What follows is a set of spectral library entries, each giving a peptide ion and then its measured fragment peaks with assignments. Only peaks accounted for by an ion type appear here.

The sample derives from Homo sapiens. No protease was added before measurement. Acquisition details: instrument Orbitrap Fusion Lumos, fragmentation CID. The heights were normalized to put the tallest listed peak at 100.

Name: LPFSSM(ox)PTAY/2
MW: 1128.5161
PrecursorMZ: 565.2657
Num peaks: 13
182.081 21 y1
253.118 11 y2
358.212 3 b3
433.207 2 y4-18
451.218 50 y4
532.275 3 b5
598.253 4 y5
661.303 4 b6-18
679.312 58 b6
772.318 3 y7
877.413 23 b8
930.435 5 b9-18
948.448 100 b9
Match probability: 99%

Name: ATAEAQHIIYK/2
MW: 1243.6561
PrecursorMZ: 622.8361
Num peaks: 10
310.176 72 y2
423.260 55 y3
536.344 26 y4
536.792 57 y9^2+
673.403 60 y5
801.462 30 y6
822.410 49 b8
872.496 53 y7
935.495 100 b9
1072.580 25 y9
Match probability: 99%

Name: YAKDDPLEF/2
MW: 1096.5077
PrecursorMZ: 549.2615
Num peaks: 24
166.086 11 y1
207.113 5 a2
235.107 5 b2
277.118 27 y2-18
295.128 7 y2
340.186 3 int(PLE)
363.202 3 b3
402.200 9 b7^2+
457.716 7 b8-18^2+
466.721 100 b8^2+
478.230 3 b4
487.254 1 y4-18
505.265 13 y4
593.256 18 b5
620.291 2 y5
690.309 3 b6
735.321 1 y6
785.386 2 b7-18
803.393 53 b7
845.405 1 y7-18
863.414 19 y7
914.426 2 b8-18
932.436 88 b8
934.454 2 y8
Match probability: 99%

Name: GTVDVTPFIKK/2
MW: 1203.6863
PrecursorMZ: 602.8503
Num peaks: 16
240.134 7 b3-18
275.208 5 y2
355.160 22 b4-18
373.170 6 b4
416.767 5 y7^2+
454.230 25 b5-18
472.241 4 b5
474.282 19 y8^2+
523.816 52 y9^2+
555.278 15 b6-18
574.343 5 y10^2+
632.413 64 y5
733.461 100 y6
832.530 39 y7
947.557 75 y8
1046.623 8 y9
Match probability: 99%